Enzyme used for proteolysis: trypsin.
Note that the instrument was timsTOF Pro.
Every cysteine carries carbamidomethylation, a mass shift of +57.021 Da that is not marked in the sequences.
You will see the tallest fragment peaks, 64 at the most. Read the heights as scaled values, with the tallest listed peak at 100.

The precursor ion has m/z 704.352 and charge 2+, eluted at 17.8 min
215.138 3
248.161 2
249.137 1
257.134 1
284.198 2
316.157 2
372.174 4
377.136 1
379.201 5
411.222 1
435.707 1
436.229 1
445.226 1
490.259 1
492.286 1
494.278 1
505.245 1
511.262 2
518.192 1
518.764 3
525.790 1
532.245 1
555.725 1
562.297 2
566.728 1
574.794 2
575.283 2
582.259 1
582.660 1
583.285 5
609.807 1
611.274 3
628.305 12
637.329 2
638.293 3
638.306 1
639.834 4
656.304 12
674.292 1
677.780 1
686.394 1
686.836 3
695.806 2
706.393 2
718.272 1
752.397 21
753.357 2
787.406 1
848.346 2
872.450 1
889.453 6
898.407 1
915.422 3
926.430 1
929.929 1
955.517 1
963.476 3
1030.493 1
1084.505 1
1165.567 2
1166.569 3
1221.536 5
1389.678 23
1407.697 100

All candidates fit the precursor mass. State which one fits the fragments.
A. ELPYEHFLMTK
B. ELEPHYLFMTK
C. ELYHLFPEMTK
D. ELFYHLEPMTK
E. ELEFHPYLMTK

E fits best. b and y ions matched to peaks: 6 for A, 7 for B, 5 for C, 5 for D and 13 for E.

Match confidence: 0.99
Ions assigned:
248.161: y2
379.201: y3
492.286: y4
752.397: y6
889.453: y7
445.226: y7++
518.764: y8++
1165.567: y9
583.285: y9++
639.834: y10++
372.174: b3
656.304: b5
753.357: b6
637.329: y5-H2O
872.450: y7-NH3
436.229: y7-H2O++
638.293: b5-H2O
898.407: b7-H2O
215.138: a2
628.305: a5
1407.697: prec
505.245: internal PYLM
511.262: internal HPYL